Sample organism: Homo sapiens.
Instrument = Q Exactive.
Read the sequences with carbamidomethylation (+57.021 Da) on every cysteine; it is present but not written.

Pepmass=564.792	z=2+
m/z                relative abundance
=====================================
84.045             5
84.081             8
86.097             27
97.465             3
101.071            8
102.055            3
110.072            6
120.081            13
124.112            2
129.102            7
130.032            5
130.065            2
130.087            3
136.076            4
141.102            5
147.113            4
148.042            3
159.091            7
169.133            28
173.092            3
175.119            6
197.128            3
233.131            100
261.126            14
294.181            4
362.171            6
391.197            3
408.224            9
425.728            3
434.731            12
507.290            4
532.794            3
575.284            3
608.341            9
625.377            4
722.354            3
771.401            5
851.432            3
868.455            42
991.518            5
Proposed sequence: M(+15.99)LPYTVNFK
Conf.: very high
Mods: oxidation on M1
Formula: C53H81N11O14S
Calculated monoisotopic mass: 1127.5685 Da
Matched intensity: 76%
Protein match: WD repeat-containing protein 11 (WDR11, Q9BZH6)
Precursor neutral mass: 1127.569 Da
Order not shown by the fragments: M1-L2
Matched peaks: y_1 147.113 | y_2 294.181 | y_3 408.224 | y_4 507.290 | y_5 608.341 | y_6 771.401 | y_7 868.455 | y_7++ 434.731 | b_2 261.126 | y_1-H2O 129.102 | y_1-NH3 130.087 | y_3-NH3 391.197 | y_7-NH3 851.432 | y_7-H2O++ 425.728 | b_2-CH4SO 197.128 | a_2 233.131 | prec-CH4SO++ 532.794 | int(PYT) 362.171 | int(PYTVN) 575.284 | int(PYTVNF) 722.354 | imm. K-NH3 84.081 | imm. L/I 86.097 | imm. F 120.081 | imm. Y 136.076